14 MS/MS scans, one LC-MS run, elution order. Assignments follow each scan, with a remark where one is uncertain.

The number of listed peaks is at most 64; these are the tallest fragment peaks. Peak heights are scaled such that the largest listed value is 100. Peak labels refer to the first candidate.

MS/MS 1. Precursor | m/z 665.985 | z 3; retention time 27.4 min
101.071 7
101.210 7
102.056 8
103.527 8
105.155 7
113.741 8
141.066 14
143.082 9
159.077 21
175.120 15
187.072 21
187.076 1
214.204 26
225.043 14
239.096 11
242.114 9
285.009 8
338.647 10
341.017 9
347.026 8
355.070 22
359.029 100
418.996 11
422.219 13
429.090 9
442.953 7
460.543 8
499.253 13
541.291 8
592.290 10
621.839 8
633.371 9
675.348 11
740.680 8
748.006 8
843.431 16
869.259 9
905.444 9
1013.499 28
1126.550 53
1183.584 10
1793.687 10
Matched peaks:
- Imm-Q, 101.071
- Imm-E, 102.056
- a2, 159.077
- y1, 175.120
- b2, 187.072
- P(ox)GA internal, 242.114
- y8^2+, 422.219
- P(ox)GATGV internal, 499.253
- y12^2+, 592.290
- y6, 675.348
- y8, 843.431
- y19^2+, 905.444
- y10, 1013.499
- y11, 1126.550
- y12, 1183.584
Candidate: GEP(ox)GATGVQGP(ox)P(ox)GPAGEEGKR 0.35

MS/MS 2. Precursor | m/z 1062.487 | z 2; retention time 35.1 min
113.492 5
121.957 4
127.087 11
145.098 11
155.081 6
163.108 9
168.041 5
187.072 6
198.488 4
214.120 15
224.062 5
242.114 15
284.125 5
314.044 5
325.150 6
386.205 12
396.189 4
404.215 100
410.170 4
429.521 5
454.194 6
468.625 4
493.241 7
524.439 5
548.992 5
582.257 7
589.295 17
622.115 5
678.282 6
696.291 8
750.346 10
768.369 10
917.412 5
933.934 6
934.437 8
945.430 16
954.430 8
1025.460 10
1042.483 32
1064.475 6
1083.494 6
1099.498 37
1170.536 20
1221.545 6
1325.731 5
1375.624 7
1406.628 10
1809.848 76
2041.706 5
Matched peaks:
- b2, 187.072
- AGP(ox) internal, 242.114
- GP(ox)P(ox) internal, 284.125
- GPP(ox)G internal, 325.150
- P(ox)GPAG internal, 396.189
- PP(ox)GPAG internal, 493.241
- b7, 582.257
- b9, 750.346
- y21^2+, 933.934
- y21^2+ isotope, 934.437
- b11, 954.430
- b12, 1025.460
- y11, 1042.483
- b13-18, 1064.475
- y12, 1099.498
- y13, 1170.536
- y20, 1809.848
Candidate: GEAGPP(ox)GPAGFAGP(ox)P(ox)GADGQP(ox)GAK 0.30; else GEAGP(ox)PGPAGFAGP(ox)P(ox)GADGQP(ox)GAK 0.05

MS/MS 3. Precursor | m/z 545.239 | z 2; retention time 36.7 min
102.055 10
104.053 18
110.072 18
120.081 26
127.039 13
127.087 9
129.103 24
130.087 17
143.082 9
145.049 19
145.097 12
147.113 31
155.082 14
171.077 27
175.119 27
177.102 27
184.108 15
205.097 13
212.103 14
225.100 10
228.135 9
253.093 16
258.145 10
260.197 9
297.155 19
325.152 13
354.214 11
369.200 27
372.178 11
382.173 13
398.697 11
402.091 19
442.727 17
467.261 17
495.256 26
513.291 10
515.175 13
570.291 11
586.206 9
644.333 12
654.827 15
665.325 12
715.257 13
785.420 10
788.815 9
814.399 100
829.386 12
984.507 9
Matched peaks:
- Imm-E, 102.055
- Imm-H, 110.072
- y1-18, 129.103
- y1-17, 130.087
- y1, 147.113
- a2, 225.100
- b2, 253.093
- y2-18, 258.145
- b3, 402.091
- b4, 515.175
- b6, 715.257
Candidate: (fo)-SHC(mmts)IAEVEK 0.85
Share of listed intensity explained: 22% | Cleavages seen: 5 of 8 | Species: Bos taurus

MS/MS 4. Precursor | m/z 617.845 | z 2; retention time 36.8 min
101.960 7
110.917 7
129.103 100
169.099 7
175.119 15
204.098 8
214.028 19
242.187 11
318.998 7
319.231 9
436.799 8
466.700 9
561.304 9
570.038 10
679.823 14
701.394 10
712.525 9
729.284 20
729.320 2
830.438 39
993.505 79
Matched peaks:
- y1, 175.119
- y5, 701.394
- y6, 830.438
Candidate: KFQEEQIRR picked at isotope +1 0.70

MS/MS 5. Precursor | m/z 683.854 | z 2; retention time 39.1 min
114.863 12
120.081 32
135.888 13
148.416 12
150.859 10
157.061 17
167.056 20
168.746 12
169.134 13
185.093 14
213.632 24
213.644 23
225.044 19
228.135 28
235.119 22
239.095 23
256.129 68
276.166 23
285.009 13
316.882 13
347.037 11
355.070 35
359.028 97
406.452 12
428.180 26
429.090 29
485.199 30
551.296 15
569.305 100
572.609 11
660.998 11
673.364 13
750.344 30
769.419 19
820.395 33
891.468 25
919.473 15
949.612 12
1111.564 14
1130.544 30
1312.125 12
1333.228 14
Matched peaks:
- b2, 157.061
- a3, 228.135
- b3, 256.129
- b5, 428.180
- b6, 485.199
- y5-18, 551.296
- y5, 569.305
- y7, 769.419
- y11, 1111.564
Candidate: (fo)-GAVDGGLSIPHSTK 0.40

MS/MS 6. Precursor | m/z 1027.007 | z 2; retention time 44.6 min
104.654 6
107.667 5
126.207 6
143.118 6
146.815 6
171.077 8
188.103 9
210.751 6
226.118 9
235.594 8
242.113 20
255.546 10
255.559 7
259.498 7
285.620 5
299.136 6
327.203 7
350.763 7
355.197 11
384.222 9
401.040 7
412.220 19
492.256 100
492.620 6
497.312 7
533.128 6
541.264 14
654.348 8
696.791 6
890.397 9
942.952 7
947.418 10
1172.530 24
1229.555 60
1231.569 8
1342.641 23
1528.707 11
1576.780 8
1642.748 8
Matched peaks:
- a2, 143.118
- P(ox)G internal, 171.077
- PQ internal, 226.118
- P(ox)GA internal, 242.113
- QGP(ox) internal, 299.136
- LP(ox)GA internal, 355.197
- a5, 384.222
- b5, 412.220
- y4, 492.256
- P(ox)GALGE internal, 541.264
- y8, 890.397
- y9, 947.418
- y11, 1172.530
- y12, 1229.555
- y13, 1342.641
- y15, 1528.707
Candidate: GLP(ox)GALGEIGPQGP(ox)P(ox)GDP(ox)GFR 0.35

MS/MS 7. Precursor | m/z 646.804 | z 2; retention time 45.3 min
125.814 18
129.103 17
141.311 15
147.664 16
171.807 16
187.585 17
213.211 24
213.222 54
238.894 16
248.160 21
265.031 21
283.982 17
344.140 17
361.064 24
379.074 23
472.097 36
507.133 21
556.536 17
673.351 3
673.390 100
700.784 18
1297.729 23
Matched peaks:
- y1-18, 129.103
- y2, 248.160
- b2, 265.031
- b3-18, 361.064
- b3, 379.074
- b4, 507.133
- y6, 673.390
Candidate: (fo)-C(mmts)SNQLPQSITK 0.90
Share of listed intensity explained: 43% | Cleavages seen: 5 of 10 | Species: Mus musculus

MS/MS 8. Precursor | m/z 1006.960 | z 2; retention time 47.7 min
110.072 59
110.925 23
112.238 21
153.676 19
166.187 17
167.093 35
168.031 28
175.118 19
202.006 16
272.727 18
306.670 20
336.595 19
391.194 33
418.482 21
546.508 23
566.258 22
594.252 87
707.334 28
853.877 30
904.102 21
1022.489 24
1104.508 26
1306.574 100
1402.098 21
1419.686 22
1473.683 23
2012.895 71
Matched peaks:
- Imm-H, 110.072
- y1, 175.118
- y3, 391.194
- a5, 566.258
- b5, 594.252
- b6, 707.334
- b9, 1022.489
- y9, 1104.508
- y11, 1306.574
- y12, 1419.686
- precursor, 2012.895
Candidate: (fo)-ELEGHISDLQEDLDSER 0.30

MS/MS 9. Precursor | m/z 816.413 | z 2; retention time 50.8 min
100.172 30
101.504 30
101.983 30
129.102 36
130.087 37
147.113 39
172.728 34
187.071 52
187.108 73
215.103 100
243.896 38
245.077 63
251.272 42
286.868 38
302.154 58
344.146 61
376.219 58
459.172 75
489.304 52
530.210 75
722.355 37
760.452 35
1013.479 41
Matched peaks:
- y1-18, 129.102
- y1-17, 130.087
- y1, 147.113
- DA internal, 187.071
- a2, 187.108
- b2, 215.103
- ED internal, 245.077
- b3, 344.146
- y3, 376.219
- b4, 459.172
- y4, 489.304
- b5, 530.210
- y7, 760.452
Candidate: (fo)-SVEDAQDVSLALTQK 0.90
Share of listed intensity explained: 67% | Cleavages seen: 8 of 14 | Species: Mus musculus

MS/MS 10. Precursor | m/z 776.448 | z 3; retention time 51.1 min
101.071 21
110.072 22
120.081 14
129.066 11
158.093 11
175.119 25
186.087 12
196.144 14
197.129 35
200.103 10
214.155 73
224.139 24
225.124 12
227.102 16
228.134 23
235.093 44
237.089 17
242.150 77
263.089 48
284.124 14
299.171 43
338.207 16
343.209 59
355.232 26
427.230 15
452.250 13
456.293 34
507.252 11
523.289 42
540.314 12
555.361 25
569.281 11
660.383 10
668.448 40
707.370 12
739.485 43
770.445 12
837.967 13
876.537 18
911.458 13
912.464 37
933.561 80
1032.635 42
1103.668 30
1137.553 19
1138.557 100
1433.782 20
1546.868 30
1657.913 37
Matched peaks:
- a1, 101.071
- Imm-H, 110.072
- y1-17, 158.093
- y1, 175.119
- NA internal, 186.087
- a2, 214.155
- b2-18, 224.139
- b2-17, 225.124
- IN internal, 228.134
- b2, 242.150
- INA internal, 299.171
- b3-17, 338.207
- y3, 343.209
- b3, 355.232
- NALQ internal, 427.230
- b4-17, 452.250
- y4, 456.293
- b5-17, 523.289
- b5, 540.314
- y5, 555.361
- y13^2+, 660.383
- y6, 668.448
- y7, 739.485
- precursor-18^3+, 770.445
- y16^2+, 837.967
- y8, 876.537
- y9, 933.561
- y10, 1032.635
- y11, 1103.668
- y14, 1433.782
- y15, 1546.868
- y16-17, 1657.913
Candidate: QLINALQINN(deam)TAVGHALVLPAR 0.55; else QLINALQIN(deam)NTAVGHALVLPAR 0.40
Species: Mus musculus

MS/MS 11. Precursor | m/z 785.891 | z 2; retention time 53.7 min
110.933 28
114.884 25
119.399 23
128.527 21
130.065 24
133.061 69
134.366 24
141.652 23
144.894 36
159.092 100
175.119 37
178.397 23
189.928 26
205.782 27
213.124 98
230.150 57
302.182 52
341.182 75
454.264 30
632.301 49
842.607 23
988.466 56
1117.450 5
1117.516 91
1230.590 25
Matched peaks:
- y1, 175.119
- b2, 213.124
- b3, 341.182
- b4, 454.264
- y5, 632.301
- y8, 988.466
- y9, 1117.516
- y10, 1230.590
Candidate: (fo)-IAQLEEQVEQEAR 0.85
Share of listed intensity explained: 44% | Cleavages seen: 6 of 12 | Species: Mus musculus

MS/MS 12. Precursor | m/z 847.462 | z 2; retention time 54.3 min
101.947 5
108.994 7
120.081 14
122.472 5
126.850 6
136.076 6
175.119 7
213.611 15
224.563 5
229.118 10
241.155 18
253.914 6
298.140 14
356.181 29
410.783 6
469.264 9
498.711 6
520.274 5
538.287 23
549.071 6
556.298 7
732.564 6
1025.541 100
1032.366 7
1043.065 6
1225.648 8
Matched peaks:
- y1, 175.119
- LD internal, 229.118
- b2, 241.155
- b3, 356.181
- b4, 469.264
- b5-18, 538.287
- b5, 556.298
- y9, 1025.541
- y11, 1225.648
Candidate: (fo)-VLDISIPASPEQIQR 0.35

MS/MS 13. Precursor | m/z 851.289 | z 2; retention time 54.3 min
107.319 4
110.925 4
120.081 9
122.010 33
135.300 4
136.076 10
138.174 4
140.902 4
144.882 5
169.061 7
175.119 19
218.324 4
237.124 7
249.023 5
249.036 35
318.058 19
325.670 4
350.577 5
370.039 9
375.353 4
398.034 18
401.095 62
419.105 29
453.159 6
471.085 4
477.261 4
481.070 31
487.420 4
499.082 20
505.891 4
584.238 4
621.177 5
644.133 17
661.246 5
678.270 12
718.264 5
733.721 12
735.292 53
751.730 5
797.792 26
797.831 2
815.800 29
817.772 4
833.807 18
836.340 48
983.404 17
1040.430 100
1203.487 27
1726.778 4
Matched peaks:
- Imm-F, 120.081
- Imm-Y, 136.076
- y1, 175.119
- b2, 249.036
- a3, 370.039
- b3, 398.034
- y3, 453.159
- a4, 471.085
- b4-18, 481.070
- b4, 499.082
- b5-18, 644.133
- y5-17, 661.246
- y5, 678.270
- y6-17, 718.264
- y6, 735.292
- y7, 836.340
- y8, 983.404
- y9, 1040.430
- y10, 1203.487
Candidate: (fo)-C(mmts)AC(mmts)TYGFTGPQC(mmts)ER 0.90
Share of listed intensity explained: 58% | Cleavages seen: 10 of 13 | Species: Mus musculus

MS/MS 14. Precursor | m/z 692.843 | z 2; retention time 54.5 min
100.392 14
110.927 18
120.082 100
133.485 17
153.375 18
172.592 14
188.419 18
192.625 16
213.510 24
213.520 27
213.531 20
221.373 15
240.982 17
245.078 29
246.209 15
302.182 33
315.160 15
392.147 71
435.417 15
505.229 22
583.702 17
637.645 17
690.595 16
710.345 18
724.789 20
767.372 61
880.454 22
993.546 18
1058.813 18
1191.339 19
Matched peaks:
- Imm-F, 120.082
- b2, 245.078
- b3, 392.147
- b4, 505.229
- y6, 710.345
- y7, 767.372
- y8, 880.454
- y9, 993.546
Candidate: (fo)-SEFLLGTFTGER 0.40

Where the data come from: Sampled organism(s): Mus musculus. Atlas of the normal mouse pancreas matrisome, built to inform a synthetic 3D matrix for pancreatic ductal adenocarcinoma organoids. Extracellular matrix proteins from normal pancreata of 10 C57BL/6 mice were profiled by label-free LC-MS/MS. ECM proteins solubilised in urea/SDS, reduced (TCEP), alkylated (MMTS), deglycosylated (PNGaseF), S-Trap trypsin digestion, C18 desalting; nano-LC C18 70 min gradient, Q Exactive HF-X data-dependent MS2, label-free quantification, repeated injections. Enzyme used for proteolysis: trypsin. These spectra were measured on Q Exactive HF-X.